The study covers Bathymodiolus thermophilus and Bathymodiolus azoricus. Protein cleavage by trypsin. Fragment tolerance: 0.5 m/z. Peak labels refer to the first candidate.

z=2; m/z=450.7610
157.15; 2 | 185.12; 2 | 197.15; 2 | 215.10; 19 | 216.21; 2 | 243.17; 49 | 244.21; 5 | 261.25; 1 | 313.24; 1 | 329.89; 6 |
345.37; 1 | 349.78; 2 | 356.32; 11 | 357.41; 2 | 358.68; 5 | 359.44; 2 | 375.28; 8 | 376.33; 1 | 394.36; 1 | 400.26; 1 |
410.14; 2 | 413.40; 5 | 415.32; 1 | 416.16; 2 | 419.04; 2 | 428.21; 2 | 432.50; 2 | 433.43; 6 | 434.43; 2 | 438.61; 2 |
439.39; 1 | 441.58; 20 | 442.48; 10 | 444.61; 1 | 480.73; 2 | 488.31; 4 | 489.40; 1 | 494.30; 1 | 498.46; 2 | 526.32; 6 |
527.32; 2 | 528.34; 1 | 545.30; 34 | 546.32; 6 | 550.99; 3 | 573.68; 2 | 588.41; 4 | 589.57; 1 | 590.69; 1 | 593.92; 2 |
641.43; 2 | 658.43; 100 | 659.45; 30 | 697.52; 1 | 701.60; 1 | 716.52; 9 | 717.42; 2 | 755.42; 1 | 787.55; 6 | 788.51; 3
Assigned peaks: 215.10 (a(2)); 243.17 (b(2)); 329.89 (y(6)++); 356.32 (b(3)); 357.41 (b(3) 13C); 375.28 (y(3)); 376.33 (y(3) 13C); 413.40 (b(4)); 441.58 (parent-H2O++); 488.31 (y(4)); 489.40 (y(4) 13C); 526.32 (b(5)); 545.30 (y(5)); 546.32 (y(5) 13C); 658.43 (y(6)); 659.45 (y(6) 13C); 787.55 (y(7)); 788.51 (y(7) 13C)
Peptide call: IEIGINNK
Assignment confidence: 99%
Also possible: nothing close
Mods: none
Molecular formula: C39H69N11O13
Intensity explained: 76%
Backbone bonds with an ion: 5 of 7